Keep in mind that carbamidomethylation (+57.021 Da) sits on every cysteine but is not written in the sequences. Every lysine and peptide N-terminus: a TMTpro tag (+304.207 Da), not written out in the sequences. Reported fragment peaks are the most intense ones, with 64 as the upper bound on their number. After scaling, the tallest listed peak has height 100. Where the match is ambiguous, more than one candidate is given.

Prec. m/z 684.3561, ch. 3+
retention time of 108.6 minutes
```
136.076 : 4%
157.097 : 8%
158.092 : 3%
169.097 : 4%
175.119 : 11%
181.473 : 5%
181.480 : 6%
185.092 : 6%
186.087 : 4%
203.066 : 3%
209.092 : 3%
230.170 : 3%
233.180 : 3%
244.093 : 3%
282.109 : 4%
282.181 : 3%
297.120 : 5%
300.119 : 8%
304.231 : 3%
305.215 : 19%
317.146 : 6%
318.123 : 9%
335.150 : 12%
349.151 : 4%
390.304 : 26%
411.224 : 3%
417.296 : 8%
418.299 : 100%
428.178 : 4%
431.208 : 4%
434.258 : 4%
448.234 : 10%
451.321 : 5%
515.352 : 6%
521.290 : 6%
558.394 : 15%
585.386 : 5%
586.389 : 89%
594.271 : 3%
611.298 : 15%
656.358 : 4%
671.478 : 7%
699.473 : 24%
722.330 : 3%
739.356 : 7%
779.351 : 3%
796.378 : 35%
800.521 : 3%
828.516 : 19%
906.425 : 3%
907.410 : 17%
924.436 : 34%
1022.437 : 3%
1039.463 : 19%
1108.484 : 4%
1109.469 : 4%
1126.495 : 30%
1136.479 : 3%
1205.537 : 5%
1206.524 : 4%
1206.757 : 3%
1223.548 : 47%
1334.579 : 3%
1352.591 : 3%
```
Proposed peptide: LPAIEPSDQGQYLCR
Match confidence: almost certain
PTMs: only the fixed ones
Molecular formula: C83[13C]7H144N22[15N]2O28S
Precursor mass error: -0.7 ppm
Protein: Basement membrane-specific heparan sulfate proteoglycan core protein (Hspg2, Q05793)
Observed mass: 2050.046 Da
Order not shown by the fragments: none
What each peak is:
```
136.076 : 4% Imm-Y
157.097 : 8% int. PS-28
158.092 : 3% y1-17
169.097 : 4% int. PA
175.119 : 11% y1
181.473 : 5% unknown
181.480 : 6% unknown
185.092 : 6% int. PS
186.087 : 4% int. QG
203.066 : 3% int. SD
209.092 : 3% unknown
230.170 : 3% unknown
233.180 : 3% unknown
244.093 : 3% int. DQ
282.109 : 4% int. PSD-18
282.181 : 3% int. PAI
297.120 : 5% unknown
300.119 : 8% int. PSD
304.231 : 3% unknown
305.215 : 19% tag ion
317.146 : 6% unknown
318.123 : 9% y2-17
335.150 : 12% y2
349.151 : 4% int. GQY
390.304 : 26% a1
411.224 : 3% int. PAIE
417.296 : 8% unknown
418.299 : 100% b1
428.178 : 4% int. PSDQ
431.208 : 4% y3-17
434.258 : 4% unknown
448.234 : 10% y3
451.321 : 5% unknown
515.352 : 6% b2
521.290 : 6% unknown
558.394 : 15% a3
585.386 : 5% unknown
586.389 : 89% b3
594.271 : 3% y4-17
611.298 : 15% y4
656.358 : 4% unknown
671.478 : 7% a4
699.473 : 24% b4
722.330 : 3% y5-17
739.356 : 7% y5
779.351 : 3% y6-17
796.378 : 35% y6
800.521 : 3% a5
828.516 : 19% b5
906.425 : 3% unknown
907.410 : 17% y7-17
924.436 : 34% y7
1022.437 : 3% y8-17
1039.463 : 19% y8
1108.484 : 4% y9-18
1109.469 : 4% y9-17
1126.495 : 30% y9
1136.479 : 3% unknown
1205.537 : 5% y10-18
1206.524 : 4% y10-17
1206.757 : 3% unknown
1223.548 : 47% y10
1334.579 : 3% y11-18
1352.591 : 3% y11
```

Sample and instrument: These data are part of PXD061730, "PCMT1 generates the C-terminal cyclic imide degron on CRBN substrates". The study's record names Homo sapiens and Mus musculus. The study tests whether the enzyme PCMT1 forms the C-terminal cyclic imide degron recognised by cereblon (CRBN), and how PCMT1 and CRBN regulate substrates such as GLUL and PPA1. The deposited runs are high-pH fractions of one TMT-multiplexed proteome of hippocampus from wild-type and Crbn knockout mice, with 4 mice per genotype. Experimental condition: run type: fraction series; material: hippocampus; tmt channels: wild type and Crbn knockout mice (4 each); fraction: 7. The proteins had been digested by trypsin. The fragmentation method was HCD, and the measurements were made on Orbitrap Eclipse.